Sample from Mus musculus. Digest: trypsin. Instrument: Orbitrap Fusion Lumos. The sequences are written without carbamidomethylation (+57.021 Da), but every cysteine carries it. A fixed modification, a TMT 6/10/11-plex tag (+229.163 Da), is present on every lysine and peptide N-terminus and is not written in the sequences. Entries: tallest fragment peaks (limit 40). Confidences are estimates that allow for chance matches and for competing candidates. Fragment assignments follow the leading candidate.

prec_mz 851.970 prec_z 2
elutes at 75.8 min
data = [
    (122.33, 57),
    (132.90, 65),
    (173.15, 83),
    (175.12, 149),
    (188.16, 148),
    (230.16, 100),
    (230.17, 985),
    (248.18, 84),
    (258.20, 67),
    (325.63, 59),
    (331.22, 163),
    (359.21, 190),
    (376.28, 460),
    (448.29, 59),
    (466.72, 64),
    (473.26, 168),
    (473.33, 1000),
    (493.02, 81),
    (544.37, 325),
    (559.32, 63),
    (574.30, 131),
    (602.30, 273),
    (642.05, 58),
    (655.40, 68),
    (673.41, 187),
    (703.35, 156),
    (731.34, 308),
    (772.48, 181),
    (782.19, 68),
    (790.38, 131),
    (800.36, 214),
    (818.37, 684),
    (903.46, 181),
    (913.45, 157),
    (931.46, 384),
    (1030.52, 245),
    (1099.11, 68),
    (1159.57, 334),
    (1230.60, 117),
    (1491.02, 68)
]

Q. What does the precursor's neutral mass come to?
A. 1701.925 Da, where the mass equals 2 times (m/z − 1.00728).

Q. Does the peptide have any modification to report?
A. No.

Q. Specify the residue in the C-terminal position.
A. Residue: lysine (K).

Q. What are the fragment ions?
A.
whole tag: 230.17
a1: 331.22
b1: 359.21
y1: 376.28
b2: 473.26
y2: 473.33
y3: 544.37
a3: 574.30
b3: 602.30
y4-18: 655.40
y4: 673.41
a4: 703.35
b4: 731.34
y5: 772.48
a5: 790.38
b5-18: 800.36
b5: 818.37
a6: 903.46
b6-18: 913.45
b6: 931.46
b7: 1030.52
b8: 1159.57
b9: 1230.60

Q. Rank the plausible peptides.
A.
1. ENEESIVEAPK: almost certain

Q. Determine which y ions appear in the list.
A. y1, y2, y3, y4 and y5.